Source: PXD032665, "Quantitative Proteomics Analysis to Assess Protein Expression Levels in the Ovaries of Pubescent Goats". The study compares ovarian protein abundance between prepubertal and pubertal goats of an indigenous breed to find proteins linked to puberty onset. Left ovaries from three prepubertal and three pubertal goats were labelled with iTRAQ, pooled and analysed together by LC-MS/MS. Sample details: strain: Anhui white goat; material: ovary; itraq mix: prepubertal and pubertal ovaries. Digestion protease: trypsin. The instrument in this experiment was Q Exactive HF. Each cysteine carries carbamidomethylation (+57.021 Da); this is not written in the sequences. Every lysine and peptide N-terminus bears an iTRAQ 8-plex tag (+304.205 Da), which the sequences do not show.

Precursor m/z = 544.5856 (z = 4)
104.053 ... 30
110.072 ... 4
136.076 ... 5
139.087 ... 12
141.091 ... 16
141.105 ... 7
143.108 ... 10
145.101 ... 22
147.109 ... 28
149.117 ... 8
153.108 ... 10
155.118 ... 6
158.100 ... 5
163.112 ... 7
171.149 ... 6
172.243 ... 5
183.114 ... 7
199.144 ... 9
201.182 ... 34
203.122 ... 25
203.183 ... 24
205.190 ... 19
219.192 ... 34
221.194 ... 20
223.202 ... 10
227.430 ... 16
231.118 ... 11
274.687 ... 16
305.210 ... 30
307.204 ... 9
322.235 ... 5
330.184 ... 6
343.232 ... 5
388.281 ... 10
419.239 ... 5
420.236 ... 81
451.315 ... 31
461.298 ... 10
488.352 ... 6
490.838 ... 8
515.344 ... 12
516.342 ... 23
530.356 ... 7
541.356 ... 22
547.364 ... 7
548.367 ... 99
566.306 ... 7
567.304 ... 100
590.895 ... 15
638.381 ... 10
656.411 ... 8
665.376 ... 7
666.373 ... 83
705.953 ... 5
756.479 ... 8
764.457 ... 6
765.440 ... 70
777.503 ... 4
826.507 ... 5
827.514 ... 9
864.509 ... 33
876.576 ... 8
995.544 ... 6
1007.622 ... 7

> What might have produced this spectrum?
N(+0.98)FVVVMVTKPK (prob. 99%)

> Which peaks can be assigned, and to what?
Imm-M 104.053 | int(VV-CO) 171.149 | int(VV) 199.144 | y2^2 274.687 | intact tag 305.210 | int(VVM) 330.184 | b1 420.236 | y1 451.315 | y3^2 490.838 | y2-H2O 530.356 | y4^2 541.356 | y2 548.367 | b2 567.304 | y5^2 590.895 | a3 638.381 | y6^2 656.411 | b3 666.373 | y7^2 705.953 | int(MVTK) 764.457 | b4 765.440 | b5 864.509 | b6 995.544

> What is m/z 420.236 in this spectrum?
The identity of the m/z 420.236 peak is b1: the first residue (N), charge 1+.

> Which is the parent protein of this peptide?
UV excision repair protein RAD23 (RAD23B, A0A452FP98), residues 68 to 78.

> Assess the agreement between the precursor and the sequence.
Computed m/z 544.5889, giving -6.1 ppm error.

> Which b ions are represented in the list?
b1, b2, b3, b4, b5 and b6.